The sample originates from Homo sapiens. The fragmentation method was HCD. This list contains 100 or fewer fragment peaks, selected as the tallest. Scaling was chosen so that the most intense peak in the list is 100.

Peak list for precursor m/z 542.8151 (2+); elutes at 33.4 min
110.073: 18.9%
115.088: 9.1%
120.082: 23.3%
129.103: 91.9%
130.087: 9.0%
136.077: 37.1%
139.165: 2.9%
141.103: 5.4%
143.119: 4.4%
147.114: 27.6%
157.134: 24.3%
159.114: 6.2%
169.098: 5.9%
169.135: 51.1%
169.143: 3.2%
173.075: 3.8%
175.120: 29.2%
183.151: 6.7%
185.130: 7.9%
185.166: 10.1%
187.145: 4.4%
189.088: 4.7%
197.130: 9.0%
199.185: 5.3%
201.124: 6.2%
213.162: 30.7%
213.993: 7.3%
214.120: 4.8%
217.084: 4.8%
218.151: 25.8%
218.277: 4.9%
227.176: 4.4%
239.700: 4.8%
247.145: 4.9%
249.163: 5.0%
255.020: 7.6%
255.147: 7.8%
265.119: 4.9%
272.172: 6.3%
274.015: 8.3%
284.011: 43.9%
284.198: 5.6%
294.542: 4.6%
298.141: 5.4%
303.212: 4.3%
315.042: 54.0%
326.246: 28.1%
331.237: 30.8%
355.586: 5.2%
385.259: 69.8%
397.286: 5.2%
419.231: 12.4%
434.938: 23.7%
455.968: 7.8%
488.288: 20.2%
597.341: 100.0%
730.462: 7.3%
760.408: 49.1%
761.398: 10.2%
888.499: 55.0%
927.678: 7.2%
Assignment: PVKYPDLPR [0.99]
Mods: none
Precursor error: +7.3 ppm
Matched intensity: 40%
Bonds covered: 6 of 8
Measured neutral mass: 1083.616 Da
Stretches of unproven order: P1-V2, P5-D6
Peak labels:
m/z 175.120: y1+
m/z 272.172: y2+
m/z 385.259: y3+
m/z 597.341: y5+
m/z 760.408: y6+
m/z 888.499: y7+
m/z 197.130: b2+
m/z 488.288: b4+
m/z 255.147: y2-NH3+
m/z 169.135: a2+
m/z 136.077: imm(Y)